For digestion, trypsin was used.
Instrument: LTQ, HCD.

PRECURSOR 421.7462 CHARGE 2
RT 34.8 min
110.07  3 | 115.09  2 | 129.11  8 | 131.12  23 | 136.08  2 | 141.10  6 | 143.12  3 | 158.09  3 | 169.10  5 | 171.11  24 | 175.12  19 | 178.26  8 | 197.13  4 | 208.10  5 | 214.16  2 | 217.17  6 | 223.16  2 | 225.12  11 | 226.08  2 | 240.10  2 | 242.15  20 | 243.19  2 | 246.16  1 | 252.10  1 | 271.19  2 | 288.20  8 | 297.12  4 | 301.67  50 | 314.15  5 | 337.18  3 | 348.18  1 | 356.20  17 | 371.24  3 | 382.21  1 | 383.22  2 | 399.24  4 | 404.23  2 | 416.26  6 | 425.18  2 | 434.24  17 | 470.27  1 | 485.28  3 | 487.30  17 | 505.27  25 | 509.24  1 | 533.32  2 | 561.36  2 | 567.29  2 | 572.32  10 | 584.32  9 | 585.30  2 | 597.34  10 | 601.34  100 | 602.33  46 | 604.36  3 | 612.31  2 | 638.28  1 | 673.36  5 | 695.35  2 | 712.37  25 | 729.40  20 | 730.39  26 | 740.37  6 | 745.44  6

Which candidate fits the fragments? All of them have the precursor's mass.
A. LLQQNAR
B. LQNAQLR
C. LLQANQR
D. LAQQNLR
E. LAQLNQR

B fits best.

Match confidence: 99%
Peak identities:
175.12 y1
288.20 y2
416.26 y3
487.30 y4
601.34 y5
729.40 y6
242.15 b2
158.09 y1-NH3
399.24 y3-NH3
470.27 y4-NH3
584.32 y5-NH3
712.37 y6-NH3
225.12 b2-NH3
214.16 a2
314.15 int. QNA
Looks chimeric with: LGAPAGTTR [z=2] - b2 171.11, y4 434.24, y5 505.27, y6 602.33, y7 673.36, y8 730.39